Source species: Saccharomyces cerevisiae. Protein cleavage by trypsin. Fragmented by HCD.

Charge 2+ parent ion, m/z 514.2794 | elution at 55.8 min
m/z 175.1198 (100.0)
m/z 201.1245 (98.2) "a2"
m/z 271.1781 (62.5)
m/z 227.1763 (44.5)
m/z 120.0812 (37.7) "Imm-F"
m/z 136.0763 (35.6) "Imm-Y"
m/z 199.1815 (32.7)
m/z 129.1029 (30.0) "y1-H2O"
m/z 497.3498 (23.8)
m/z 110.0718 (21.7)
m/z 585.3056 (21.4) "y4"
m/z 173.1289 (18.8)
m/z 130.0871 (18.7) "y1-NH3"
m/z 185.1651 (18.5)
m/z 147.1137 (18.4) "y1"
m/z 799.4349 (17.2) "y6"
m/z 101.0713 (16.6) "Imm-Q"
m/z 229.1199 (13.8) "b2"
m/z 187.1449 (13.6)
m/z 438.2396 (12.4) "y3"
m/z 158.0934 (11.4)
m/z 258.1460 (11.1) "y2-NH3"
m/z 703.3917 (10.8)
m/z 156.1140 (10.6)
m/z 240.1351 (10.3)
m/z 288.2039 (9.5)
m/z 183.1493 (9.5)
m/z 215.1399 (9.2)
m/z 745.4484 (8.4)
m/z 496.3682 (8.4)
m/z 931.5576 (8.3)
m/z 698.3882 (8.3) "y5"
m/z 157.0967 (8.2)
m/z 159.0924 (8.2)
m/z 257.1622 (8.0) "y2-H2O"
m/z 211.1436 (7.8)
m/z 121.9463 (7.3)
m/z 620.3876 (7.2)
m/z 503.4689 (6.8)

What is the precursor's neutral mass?
1026.544 Da = 2 × (m/z − 1.00728).

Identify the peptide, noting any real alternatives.
DLTLFYQK (prob. 0.99)

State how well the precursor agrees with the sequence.
Taking 514.2766 as the calculated m/z, the error equals +5.5 ppm.

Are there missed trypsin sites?
None present.

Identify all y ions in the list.
y1, y3, y4, y5 and y6.